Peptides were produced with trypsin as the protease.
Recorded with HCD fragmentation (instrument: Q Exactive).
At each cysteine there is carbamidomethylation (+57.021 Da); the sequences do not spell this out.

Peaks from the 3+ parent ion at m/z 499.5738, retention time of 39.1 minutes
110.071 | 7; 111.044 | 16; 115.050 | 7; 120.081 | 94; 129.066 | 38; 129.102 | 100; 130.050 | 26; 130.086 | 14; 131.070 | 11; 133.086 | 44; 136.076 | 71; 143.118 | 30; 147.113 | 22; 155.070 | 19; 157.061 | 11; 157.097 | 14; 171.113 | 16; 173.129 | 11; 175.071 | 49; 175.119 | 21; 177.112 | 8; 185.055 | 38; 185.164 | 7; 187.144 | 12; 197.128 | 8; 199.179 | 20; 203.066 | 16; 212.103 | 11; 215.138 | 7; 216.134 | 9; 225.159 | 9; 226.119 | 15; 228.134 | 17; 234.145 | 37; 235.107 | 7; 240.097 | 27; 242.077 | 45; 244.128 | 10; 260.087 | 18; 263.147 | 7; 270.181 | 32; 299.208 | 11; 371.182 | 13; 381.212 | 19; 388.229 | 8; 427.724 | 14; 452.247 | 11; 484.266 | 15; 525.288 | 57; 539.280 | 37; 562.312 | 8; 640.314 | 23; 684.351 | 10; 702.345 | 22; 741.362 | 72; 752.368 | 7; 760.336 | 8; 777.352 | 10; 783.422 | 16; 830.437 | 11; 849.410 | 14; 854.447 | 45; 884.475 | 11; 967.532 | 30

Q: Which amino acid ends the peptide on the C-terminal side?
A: Lysine, i.e. K.

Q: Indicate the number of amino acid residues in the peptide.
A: Residue count: 12.

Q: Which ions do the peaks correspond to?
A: 129.102 (y1-H2O) | 120.081 (imm. F) | 136.076 (imm. Y) | 234.145 (y2) | 539.280 (y5) | 240.097 (b2-H2O) | 147.113 (y1) | 702.345 (y6) | 381.212 (y3) | 130.086 (y1-NH3) | 849.410 (y7) | 452.247 (y4) | 777.352 (b6-H2O) | 216.134 (y2-H2O)

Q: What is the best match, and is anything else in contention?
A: EQFDKFYSAFSK
Match probability: 0.99
Other contenders: -

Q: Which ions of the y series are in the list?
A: y1, y2, y3, y4, y5, y6 and y7.

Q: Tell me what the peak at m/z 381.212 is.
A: The ion y3 accounts for m/z 381.212: the last 3 residues (FSK), charge 1+.